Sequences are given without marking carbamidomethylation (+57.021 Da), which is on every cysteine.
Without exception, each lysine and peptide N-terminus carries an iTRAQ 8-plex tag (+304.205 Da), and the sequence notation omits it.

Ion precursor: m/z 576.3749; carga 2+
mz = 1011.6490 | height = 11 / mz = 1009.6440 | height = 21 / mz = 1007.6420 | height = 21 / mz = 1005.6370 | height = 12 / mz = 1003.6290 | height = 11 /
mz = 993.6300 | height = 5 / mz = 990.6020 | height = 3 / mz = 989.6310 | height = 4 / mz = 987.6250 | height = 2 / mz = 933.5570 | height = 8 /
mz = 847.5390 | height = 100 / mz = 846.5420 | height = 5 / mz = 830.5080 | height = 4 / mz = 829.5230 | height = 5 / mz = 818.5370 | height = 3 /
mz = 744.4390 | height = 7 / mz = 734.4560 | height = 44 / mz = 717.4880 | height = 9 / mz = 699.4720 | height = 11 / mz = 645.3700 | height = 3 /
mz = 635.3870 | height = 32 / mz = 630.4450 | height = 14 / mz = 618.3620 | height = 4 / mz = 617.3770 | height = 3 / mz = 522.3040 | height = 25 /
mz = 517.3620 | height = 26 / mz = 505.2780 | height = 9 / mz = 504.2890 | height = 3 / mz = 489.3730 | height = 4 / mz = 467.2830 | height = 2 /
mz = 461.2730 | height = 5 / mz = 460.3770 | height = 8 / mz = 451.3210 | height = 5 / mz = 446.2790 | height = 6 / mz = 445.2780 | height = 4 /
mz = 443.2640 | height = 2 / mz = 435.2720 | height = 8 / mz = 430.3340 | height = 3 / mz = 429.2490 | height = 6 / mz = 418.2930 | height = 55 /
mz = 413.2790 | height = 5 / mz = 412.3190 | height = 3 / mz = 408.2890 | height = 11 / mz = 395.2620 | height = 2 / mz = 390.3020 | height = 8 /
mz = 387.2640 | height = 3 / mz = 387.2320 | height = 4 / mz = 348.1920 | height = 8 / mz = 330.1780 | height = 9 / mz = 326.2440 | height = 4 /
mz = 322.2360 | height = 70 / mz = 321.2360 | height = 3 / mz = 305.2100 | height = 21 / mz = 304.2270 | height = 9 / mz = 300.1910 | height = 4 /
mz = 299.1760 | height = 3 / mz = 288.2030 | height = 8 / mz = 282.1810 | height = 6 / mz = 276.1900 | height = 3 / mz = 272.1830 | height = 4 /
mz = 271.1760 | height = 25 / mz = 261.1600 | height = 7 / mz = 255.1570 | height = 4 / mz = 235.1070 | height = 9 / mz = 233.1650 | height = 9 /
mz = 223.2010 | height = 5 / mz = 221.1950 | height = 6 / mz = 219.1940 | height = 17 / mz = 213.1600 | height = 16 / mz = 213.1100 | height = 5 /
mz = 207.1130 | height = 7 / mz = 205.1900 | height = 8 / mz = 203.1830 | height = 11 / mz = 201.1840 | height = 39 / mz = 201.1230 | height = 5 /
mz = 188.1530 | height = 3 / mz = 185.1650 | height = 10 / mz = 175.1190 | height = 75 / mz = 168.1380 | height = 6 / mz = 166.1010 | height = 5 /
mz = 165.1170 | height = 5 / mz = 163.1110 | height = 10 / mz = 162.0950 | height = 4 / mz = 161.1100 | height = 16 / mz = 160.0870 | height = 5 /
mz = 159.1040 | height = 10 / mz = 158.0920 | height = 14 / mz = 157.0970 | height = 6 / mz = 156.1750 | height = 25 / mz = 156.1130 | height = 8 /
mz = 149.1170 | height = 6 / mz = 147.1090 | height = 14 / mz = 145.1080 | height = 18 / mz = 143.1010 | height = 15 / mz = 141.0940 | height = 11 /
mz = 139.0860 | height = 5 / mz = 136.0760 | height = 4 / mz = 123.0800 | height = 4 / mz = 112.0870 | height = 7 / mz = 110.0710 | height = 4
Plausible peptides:
1. LVLSFLR [almost certain]
Modified residues: only the fixed ones; Formula: C48[13C]7H94N13[15N]O12; Calculated monoisotopic mass: 1150.7381 Da; Error: -2.5 ppm; Bond coverage: 6 of 6; Residues whose order the peaks leave open: none
Peaks accounted for: 175.1190: y1 +R, 288.2030: y2 +L, 435.2720: y3 +F, 522.3040: y4 +S, 635.3870: y5 +L, 734.4560: y6 +V, 418.2930: b1 +L, 517.3620: b2 +V, 630.4450: b3 +L, 717.4880: b4 +S, 158.0920: y1-NH3, 271.1760: y2-NH3, 504.2890: y4-H2O, 505.2780: y4-NH3, 617.3770: y5-H2O, 618.3620: y5-NH3, 699.4720: b4-H2O, 846.5420: b5-H2O, 390.3020: a1, 489.3730: a2, 282.1810: internal VLS-H2O, 300.1910: internal VLS, 348.1920: internal LSF, 461.2730: internal LSFL, 112.0870: immonium R-NH3, 305.2100: cleaved tag

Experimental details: This sample is of Phaeodactylum tricornutum origin. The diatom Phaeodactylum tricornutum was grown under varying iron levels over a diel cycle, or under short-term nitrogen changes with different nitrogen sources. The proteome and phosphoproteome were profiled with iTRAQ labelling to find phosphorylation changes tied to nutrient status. The sample: material: cells. The proteins were cleaved with trypsin. The instrument was LTQ Orbitrap Velos.